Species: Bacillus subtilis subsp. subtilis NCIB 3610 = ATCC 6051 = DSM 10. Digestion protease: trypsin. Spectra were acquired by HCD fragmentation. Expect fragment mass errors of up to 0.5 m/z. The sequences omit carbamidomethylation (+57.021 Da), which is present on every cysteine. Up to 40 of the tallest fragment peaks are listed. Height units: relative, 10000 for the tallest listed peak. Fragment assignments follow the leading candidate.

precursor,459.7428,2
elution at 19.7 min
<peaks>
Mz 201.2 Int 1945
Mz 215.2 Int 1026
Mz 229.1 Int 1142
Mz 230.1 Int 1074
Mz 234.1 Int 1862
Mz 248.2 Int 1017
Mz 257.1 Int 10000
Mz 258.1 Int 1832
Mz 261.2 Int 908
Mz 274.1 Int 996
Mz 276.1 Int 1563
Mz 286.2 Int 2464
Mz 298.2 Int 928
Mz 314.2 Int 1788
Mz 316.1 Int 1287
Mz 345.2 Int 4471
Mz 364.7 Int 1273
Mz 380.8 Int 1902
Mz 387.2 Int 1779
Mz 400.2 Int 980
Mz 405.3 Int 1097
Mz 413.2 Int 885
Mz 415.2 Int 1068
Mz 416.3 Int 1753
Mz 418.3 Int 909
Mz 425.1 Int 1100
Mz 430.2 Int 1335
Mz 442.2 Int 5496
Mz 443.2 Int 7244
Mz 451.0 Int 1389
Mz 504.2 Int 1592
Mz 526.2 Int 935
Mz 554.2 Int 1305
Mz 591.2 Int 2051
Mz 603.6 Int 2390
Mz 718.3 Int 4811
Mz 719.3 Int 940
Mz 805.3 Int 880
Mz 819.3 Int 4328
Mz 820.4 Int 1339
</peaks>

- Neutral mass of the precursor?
  917.471 Da, the result of (m/z minus 1.00728) times 2.

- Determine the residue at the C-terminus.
  Lysine [K].

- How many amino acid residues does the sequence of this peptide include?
  The peptide has 8 residues.

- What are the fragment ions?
  y(2) +EK: 276.1
y(3) +E: 405.3
y(4) +V: 504.2
y(6) +DV: 718.3
y(7) +T: 819.3
b(2) +VT: 201.2
b(3) +D: 316.1
b(4) +V: 415.2
b(3)-18: 298.2
y(3)-18 or a(4): 387.2
y(6) iso1: 719.3
y(7) iso1: 820.4

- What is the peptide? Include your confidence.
  1. VTDVVEEK (prob. 99%)